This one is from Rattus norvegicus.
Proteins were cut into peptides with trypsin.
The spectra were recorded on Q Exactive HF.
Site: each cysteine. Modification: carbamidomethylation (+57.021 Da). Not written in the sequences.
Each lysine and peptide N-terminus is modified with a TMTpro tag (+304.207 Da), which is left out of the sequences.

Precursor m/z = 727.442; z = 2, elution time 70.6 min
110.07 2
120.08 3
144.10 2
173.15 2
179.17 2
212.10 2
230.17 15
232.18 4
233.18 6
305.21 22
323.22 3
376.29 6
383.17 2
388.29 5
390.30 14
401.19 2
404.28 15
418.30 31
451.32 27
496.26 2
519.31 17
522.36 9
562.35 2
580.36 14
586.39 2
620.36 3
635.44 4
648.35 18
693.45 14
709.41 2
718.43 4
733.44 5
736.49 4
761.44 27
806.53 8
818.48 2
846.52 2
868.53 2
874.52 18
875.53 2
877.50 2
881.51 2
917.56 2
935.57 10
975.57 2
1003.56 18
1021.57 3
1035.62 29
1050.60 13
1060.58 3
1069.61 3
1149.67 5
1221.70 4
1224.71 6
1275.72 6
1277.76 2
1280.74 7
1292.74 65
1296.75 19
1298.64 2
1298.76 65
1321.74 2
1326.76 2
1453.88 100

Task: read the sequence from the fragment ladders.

In neutral form, the 2+ precursor at m/z 727.442 has a mass of 1452.869 Da.

The y ladder begins at 19.018 (water plus a proton) and is read from the C-terminus:
y1 451.32: +432.30 = K(+304.21)
y2 580.36: +129.04 = E
y3 693.45: +113.09 = L/I
y4 806.53: +113.08 = L/I
y5 935.57: +129.04 = E
y6 1050.60: +115.03 = D
Subtracting the last y ion from MH+: 403.28 = V with the terminal +304.21

Reading from the N-terminal end, the b series starts at a proton (1.007):
b1 404.28: +403.27 = V with the terminal +304.21
b2 519.31: +115.03 = D
b3 648.35: +129.04 = E
b4 761.44: +113.09 = L/I
b5 874.52: +113.08 = L/I
b6 1003.56: +129.04 = E
Delta mass, final b ion to full peptide (MH+ minus water): 432.31 = K(+304.21)

It matches VDELLEK, which is 1452.868 Da by calculation. The steps do not tell L from I, so the letters chosen there are not shown by the ladders.

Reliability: 99%
Assigned peaks: 305.21 [whole tag] | 376.29 [a1] | 404.28 [b1] | 451.32 [y1] | 519.31 [b2] | 562.35 [y2-H2O] | 580.36 [y2] | 620.36 [a3] | 648.35 [b3] | 693.45 [y3] | 718.43 [prec-H2O²⁺] | 733.44 [a4] | 761.44 [b4] | 806.53 [y4] | 846.52 [a5] | 874.52 [b5] | 917.56 [y5-H2O] | 935.57 [y5] | 975.57 [a6] | 1003.56 [b6] | 1050.60 [y6] | 1453.88 [prec]